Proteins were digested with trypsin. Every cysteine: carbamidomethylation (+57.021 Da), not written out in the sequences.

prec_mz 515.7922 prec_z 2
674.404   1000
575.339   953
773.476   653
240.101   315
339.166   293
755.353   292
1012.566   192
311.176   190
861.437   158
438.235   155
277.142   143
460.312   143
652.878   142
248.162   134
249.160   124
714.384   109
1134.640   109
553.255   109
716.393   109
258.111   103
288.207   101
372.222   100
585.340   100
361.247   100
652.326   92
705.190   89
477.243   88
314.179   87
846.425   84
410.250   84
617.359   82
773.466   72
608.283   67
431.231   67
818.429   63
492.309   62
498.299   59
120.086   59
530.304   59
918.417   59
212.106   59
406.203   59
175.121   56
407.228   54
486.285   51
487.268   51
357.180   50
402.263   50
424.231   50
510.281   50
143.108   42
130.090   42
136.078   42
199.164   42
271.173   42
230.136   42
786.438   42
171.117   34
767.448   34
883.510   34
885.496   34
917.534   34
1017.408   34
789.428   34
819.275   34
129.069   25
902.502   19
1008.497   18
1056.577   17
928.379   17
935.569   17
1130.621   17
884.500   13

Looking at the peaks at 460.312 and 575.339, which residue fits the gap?
With a residue mass of 115.027, aspartate (D) matches the gap of 115.027.

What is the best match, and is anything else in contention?
EQVVDVLTK
Estimated confidence: high

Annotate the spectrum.
b2-H2O: 240.101
y2: 248.162
b2: 258.111
b3-H2O: 339.166
b3: 357.180
y3: 361.247
b4-H2O: 438.235
y4: 460.312
b5-H2O: 553.255
y5: 575.339
b6-H2O: 652.326
y6: 674.404
y7: 773.476
y8-H2O: 883.510
y8-NH3: 884.500